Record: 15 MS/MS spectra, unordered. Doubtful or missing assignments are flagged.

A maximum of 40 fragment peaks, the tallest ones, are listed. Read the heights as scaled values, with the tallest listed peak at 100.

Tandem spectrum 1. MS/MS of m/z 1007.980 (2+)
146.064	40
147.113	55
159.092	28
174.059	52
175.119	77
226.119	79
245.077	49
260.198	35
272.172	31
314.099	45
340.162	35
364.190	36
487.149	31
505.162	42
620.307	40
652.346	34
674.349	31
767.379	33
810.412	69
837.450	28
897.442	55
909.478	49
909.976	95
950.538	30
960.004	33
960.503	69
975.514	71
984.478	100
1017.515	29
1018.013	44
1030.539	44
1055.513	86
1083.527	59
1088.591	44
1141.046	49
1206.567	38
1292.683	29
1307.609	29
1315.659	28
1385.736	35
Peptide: YAEGSTNGFISTLGLVDDR (probable)
Modifications: none
Cleavages seen: 5 of 18
Matched peaks: 175.119 [y_1]; 674.349 [y_6]; 975.514 [y_9]; 1088.591 [y_10]; 1292.683 [y_12]

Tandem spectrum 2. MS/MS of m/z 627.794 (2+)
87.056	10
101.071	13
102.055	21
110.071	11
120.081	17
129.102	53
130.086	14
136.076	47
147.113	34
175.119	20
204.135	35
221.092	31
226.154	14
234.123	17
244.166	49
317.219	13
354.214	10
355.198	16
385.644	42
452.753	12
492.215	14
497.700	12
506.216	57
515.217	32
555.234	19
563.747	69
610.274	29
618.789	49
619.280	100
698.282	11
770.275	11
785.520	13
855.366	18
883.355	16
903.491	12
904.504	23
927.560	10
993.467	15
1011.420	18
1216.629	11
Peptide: NFGIGQDIQPK with a calcium ion in place of two protons (+37.947 Da) (unlocalised) (probable)
Matched peaks: 87.056 [a_1]; 101.071 [imm. Q]; 120.081 [imm. F]; 129.102 [y_1-H2O]; 130.086 [y_1-NH3]; 147.113 [y_1]; 226.154 [y_2-H2O]; 234.123 [a_2]; 244.166 [y_2]; 354.214 [y_3-H2O]; 355.198 [y_3-NH3]; 618.789 [p-H2O++]; 619.280 [p-NH3++]; 770.275 [b_7]; 855.366 [a_8]; 883.355 [b_8]; 993.467 [y_9]; 1011.420 [b_9]

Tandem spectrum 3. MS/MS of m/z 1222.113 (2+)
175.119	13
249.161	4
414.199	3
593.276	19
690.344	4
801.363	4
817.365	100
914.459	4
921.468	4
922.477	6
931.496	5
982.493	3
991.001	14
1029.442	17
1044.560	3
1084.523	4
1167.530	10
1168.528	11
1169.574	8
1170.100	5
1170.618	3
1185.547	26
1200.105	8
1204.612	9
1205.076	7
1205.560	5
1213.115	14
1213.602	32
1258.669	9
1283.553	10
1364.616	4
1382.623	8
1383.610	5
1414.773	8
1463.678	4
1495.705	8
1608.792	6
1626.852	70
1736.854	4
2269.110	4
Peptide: YIGENLQLLVDRPDGTYC[Propionamide]FR (outside chance)
Matched peaks: 175.119 [y_1]; 249.161 [a_2]; 414.199 [internal IGEN]; 690.344 [b_6]; 817.365 [y_6]; 914.459 [b_8-NH3]; 931.496 [b_8]; 982.493 [y_16-NH3++]; 991.001 [y_16++]; 1029.442 [y_8]; 1044.560 [b_9]; 1167.530 [y_9-H2O]; 1168.528 [y_9-NH3]; 1185.547 [y_9]; 1213.115 [p-H2O++]; 1213.602 [p-NH3++]; 1258.669 [b_11]; 1283.553 [y_10-NH3]; 1382.623 [y_11-NH3]; 1414.773 [b_12]; 1495.705 [y_12-NH3]; 1608.792 [y_13-NH3]; 1626.852 [b_14]; 1736.854 [y_14-NH3]; 2269.110 [b_19]

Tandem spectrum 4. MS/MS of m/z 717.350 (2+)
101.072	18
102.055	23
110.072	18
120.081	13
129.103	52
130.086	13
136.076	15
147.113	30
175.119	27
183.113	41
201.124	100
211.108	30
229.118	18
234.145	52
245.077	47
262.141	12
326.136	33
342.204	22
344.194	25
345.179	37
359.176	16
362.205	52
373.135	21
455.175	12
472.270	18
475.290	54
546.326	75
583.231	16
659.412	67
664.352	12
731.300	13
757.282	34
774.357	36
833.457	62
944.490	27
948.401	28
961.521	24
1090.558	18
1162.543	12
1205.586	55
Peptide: GTLTLC[Propionamide]PYHSDR (uncertain); or LDFSVRGYMMSK (outside chance)
The fragments do not clearly separate these candidates.
Matched peaks (best match): 110.072 [imm. H]; 136.076 [imm. Y]; 175.119 [y_1]; 774.357 [y_6]; 948.401 [y_7]; 1162.543 [y_9]

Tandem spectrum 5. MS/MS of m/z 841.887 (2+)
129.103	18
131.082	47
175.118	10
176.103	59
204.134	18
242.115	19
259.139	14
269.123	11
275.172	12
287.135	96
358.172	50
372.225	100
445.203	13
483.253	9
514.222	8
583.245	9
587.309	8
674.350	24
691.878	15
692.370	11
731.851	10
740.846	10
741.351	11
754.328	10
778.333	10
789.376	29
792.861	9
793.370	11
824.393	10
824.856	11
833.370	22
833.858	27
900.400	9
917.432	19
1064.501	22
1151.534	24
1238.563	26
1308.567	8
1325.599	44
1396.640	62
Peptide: [Carbamidomethyl]-TQASSSFQDSSQPAGK (favoured)
Matched peaks: 129.103 [y_1-H2O]; 131.082 [a_1]; 204.134 [y_2]; 259.139 [a_2]; 269.123 [b_2-H2O]; 275.172 [y_3]; 287.135 [b_2]; 358.172 [b_3]; 372.225 [y_4]; 445.203 [b_4]; 483.253 [y_5-NH3]; 514.222 [b_5-H2O]; 587.309 [y_6]; 674.350 [y_7]; 754.328 [y_15-NH3++]; 789.376 [y_8]; 833.370 [p-NH3++]; 900.400 [y_9-NH3]; 917.432 [y_9]; 1064.501 [y_10]; 1151.534 [y_11]; 1238.563 [y_12]; 1308.567 [y_13-NH3]; 1325.599 [y_13]; 1396.640 [y_14]

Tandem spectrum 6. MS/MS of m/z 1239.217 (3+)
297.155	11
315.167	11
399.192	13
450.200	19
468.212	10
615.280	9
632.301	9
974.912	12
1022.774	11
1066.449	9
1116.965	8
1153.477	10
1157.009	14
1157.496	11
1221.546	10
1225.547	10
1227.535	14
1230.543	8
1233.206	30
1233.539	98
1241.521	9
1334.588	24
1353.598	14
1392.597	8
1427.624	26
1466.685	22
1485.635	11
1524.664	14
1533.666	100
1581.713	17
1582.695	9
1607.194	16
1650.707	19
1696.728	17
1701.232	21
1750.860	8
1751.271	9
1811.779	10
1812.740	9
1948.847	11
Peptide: QSVTSFPDADAFHHQVHDDDLLSSSEEEC[Carbamidomethyl]KD[Methyl]R (outside chance); or QSVTSFPDADAFHHQVHDDDLLSSSE[Methyl]EEC[Carbamidomethyl]KDR (outside chance); or QSVTSFPDADAFHHQVHDDDLLSSSEE[Methyl]EC[Carbamidomethyl]KDR (outside chance); or QSVTSFPDADAFHHQVHDDDLLSSSEEE[Methyl]C[Carbamidomethyl]KDR (outside chance)
Localization is not certain.
Matched peaks (best match): 297.155 [b_3-H2O]; 315.167 [b_3]; 399.192 [b_4-NH3]; 632.301 [b_6-H2O]; 974.912 [y_16++]; 1066.449 [y_8]; 1116.965 [b_20-NH3++]; 1153.477 [y_9]; 1157.009 [y_19++]; 1225.547 [y_20++]; 1233.206 [p-H2O+++]; 1233.539 [p-NH3+++]; 1334.588 [y_22++]; 1353.598 [y_11]; 1427.624 [y_24++]; 1466.685 [y_12]; 1524.664 [y_26-H2O++]; 1533.666 [y_26++]; 1581.713 [y_13]; 1607.194 [y_27++]; 1650.707 [y_28++]; 1696.728 [y_14]; 1701.232 [y_29++]; 1811.779 [y_15]; 1948.847 [y_16]

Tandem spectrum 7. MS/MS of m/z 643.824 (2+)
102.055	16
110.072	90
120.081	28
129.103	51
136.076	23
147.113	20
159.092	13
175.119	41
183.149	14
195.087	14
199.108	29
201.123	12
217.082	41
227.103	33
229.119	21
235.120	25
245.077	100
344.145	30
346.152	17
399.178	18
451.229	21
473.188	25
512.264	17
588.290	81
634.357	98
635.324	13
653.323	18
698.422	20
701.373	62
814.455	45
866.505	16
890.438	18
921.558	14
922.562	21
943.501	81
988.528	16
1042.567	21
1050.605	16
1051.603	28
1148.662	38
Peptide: DEVELIHFER (secure)
Modifications: none
Cleavages seen: 7 of 9
Matched peaks: 102.055 [imm. E]; 110.072 [imm. H]; 120.081 [imm. F]; 175.119 [y_1]; 201.123 [internal EV-CO]; 217.082 [a_2]; 229.119 [internal EV]; 245.077 [b_2]; 344.145 [b_3]; 451.229 [y_3]; 473.188 [b_4]; 588.290 [y_4]; 701.373 [y_5]; 814.455 [y_6]; 943.501 [y_7]; 1042.567 [y_8]

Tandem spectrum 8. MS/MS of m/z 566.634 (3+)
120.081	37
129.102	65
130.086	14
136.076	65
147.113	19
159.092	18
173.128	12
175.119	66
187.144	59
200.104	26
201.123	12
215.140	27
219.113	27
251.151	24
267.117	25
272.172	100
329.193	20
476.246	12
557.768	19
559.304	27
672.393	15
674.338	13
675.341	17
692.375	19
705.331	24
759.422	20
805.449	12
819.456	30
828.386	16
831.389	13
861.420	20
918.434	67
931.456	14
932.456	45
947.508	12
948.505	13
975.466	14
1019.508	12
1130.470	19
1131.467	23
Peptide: LHEENKQFLC[Propionamide]IPR (favoured)
Matched peaks: 120.081 [imm. F]; 175.119 [y_1]; 251.151 [b_2]; 272.172 [y_2]; 559.304 [y_4]; 672.393 [y_5]; 819.456 [y_6]; 861.420 [b_7-H2O]; 947.508 [y_7]; 948.505 [y_7 isotope]

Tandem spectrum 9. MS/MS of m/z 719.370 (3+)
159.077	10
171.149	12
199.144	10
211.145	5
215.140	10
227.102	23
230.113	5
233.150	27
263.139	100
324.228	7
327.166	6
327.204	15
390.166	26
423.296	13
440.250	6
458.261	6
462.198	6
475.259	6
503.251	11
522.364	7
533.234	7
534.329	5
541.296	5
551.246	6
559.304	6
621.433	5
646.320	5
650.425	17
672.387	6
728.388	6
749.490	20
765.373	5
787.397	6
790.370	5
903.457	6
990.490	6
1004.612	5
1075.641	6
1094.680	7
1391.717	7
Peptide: SAASYALGSISVGNLPEYLPF (probable)
Modifications: none
Cleavages seen: 5 of 20
Matched peaks: 159.077 [b_2]; 230.113 [b_3]; 263.139 [y_2]; 390.166 [internal PEY]; 462.198 [b_5-H2O]; 503.251 [internal LPEY]; 533.234 [b_6-H2O]; 551.246 [b_6]; 646.320 [b_7-H2O]; 790.370 [b_9-H2O]; 903.457 [b_10-H2O]; 990.490 [b_11-H2O]; 1391.717 [b_15]

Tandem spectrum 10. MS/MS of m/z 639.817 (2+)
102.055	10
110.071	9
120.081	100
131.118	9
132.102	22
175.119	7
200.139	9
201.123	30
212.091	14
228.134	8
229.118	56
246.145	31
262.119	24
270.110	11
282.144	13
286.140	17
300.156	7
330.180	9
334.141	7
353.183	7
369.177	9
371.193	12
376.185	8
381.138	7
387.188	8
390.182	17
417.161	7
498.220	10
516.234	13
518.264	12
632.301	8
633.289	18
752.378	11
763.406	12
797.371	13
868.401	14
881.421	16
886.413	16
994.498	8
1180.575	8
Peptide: VEGTEPTTAFNL (secure)
Modifications: none
Cleavages seen: 7 of 11
Matched peaks: 102.055 [imm. E]; 120.081 [imm. F]; 132.102 [y_1]; 201.123 [a_2]; 228.134 [y_2-H2O]; 229.118 [b_2]; 246.145 [y_2]; 262.119 [internal FN]; 282.144 [internal PTT-H2O]; 286.140 [b_3]; 300.156 [internal PTT]; 369.177 [b_4-H2O]; 371.193 [internal PTTA]; 376.185 [y_3-NH3]; 387.188 [b_4]; 417.161 [internal EGTE]; 498.220 [b_5-H2O]; 516.234 [b_5]; 518.264 [internal PTTAF]; 632.301 [internal PTTAFN]; 763.406 [y_7]; 797.371 [b_8-H2O]; 868.401 [b_9-H2O]; 886.413 [b_9]

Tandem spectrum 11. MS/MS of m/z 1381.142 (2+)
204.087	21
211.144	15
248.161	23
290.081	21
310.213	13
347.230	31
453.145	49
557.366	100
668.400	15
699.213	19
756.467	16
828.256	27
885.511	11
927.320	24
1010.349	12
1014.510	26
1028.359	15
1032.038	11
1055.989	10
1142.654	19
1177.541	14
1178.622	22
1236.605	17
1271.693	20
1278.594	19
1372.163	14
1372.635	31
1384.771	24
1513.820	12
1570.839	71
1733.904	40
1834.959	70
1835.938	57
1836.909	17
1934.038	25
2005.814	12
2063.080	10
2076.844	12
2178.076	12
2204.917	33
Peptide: none found

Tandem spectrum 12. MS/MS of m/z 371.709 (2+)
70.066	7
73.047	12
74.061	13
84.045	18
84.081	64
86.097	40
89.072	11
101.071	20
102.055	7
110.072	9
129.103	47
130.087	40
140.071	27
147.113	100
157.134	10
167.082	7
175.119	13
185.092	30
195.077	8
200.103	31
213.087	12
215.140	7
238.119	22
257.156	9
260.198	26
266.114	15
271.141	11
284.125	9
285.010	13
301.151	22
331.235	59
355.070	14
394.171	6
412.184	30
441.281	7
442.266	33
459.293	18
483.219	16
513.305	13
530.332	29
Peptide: [Glu->pyro-Glu]-ETAQAIK (favoured)
Matched peaks: 74.061 [imm. T]; 84.045 [a_1]; 84.081 [imm. K-NH3]; 86.097 [imm. L/I]; 101.071 [imm. Q]; 102.055 [imm. E]; 129.103 [y_1-H2O]; 130.087 [y_1-NH3]; 147.113 [y_1]; 185.092 [a_2]; 195.077 [b_2-H2O]; 200.103 [internal AQ]; 213.087 [b_2]; 257.156 [y_5-NH3++]; 260.198 [y_2]; 266.114 [b_3-H2O]; 271.141 [internal AQA]; 284.125 [b_3]; 301.151 [internal TAQ]; 331.235 [y_3]; 394.171 [b_4-H2O]; 412.184 [b_4]; 441.281 [y_4-H2O]; 442.266 [y_4-NH3]; 459.293 [y_4]; 483.219 [b_5]; 513.305 [y_5-NH3]; 530.332 [y_5]

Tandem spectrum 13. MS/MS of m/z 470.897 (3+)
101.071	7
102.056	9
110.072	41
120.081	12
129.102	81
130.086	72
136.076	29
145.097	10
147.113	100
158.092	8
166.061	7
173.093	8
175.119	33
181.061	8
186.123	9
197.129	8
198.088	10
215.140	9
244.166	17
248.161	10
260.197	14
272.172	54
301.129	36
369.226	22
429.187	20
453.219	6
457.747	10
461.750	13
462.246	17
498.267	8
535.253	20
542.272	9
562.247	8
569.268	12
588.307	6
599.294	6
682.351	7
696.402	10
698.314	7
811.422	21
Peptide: YHQIGSGKC[Trioxidation]EIK (favoured)
Matched peaks: 101.071 [imm. Q]; 102.056 [imm. E]; 110.072 [imm. H]; 129.102 [y_1-H2O]; 130.086 [y_1-NH3]; 136.076 [imm. Y]; 147.113 [y_1]; 186.123 [internal GK]; 260.197 [y_2]; 301.129 [b_2]; 429.187 [b_3]; 542.272 [b_4]; 599.294 [b_5]

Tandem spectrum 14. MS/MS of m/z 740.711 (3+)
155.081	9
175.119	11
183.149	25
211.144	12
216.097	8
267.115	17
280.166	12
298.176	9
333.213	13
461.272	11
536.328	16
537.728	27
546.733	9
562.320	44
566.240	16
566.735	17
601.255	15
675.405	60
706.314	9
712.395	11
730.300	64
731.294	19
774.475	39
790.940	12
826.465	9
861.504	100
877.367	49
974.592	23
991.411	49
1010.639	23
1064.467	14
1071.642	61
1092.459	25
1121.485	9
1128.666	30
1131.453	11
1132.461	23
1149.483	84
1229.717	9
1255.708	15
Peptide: [Carbamidomethyl]-REEEEFNTGPLSVLTQSVK (outside chance); or REEE[Carbamidomethyl]EFNTGPLSVLTQSVK (outside chance); or RE[Carbamidomethyl]EEEFNTGPLSVLTQSVK (outside chance); or REE[Carbamidomethyl]EEFNTGPLSVLTQSVK (outside chance)
Localization is not certain.
Matched peaks (best match): 155.081 [internal GP]; 183.149 [internal PL-CO]; 211.144 [internal PL]; 216.097 [internal NT]; 280.166 [internal PLS-H2O]; 298.176 [internal PLS]; 333.213 [y_3]; 461.272 [y_4]; 536.328 [y_10++]; 537.728 [b_8-H2O++]; 546.733 [b_8++]; 562.320 [y_5]; 566.240 [b_9-H2O++]; 566.735 [b_9-NH3++]; 601.255 [b_4]; 675.405 [y_6]; 730.300 [b_5]; 774.475 [y_7]; 861.504 [y_8]; 877.367 [b_6]; 974.592 [y_9]; 991.411 [b_7]; 1064.467 [a_8]; 1071.642 [y_10]; 1092.459 [b_8]; 1121.485 [a_9]; 1128.666 [y_11]; 1132.461 [b_9-NH3]; 1149.483 [b_9]; 1229.717 [y_12]

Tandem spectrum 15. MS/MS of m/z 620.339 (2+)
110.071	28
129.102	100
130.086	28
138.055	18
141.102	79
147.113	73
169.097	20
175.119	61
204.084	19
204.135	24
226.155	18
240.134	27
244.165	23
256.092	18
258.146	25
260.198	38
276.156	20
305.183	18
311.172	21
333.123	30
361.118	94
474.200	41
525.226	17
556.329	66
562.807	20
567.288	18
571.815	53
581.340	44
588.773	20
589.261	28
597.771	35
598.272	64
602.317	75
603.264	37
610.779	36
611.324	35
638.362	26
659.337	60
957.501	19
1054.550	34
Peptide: no confident match

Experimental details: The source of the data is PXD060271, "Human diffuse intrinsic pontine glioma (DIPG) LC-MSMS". Source species: Homo sapiens. Sample conditions: material: cells; extract: anti-Flag immunoprecipitation. Digestion protease: trypsin. The spectra come from Q Exactive HF, and fragmentation was by HCD.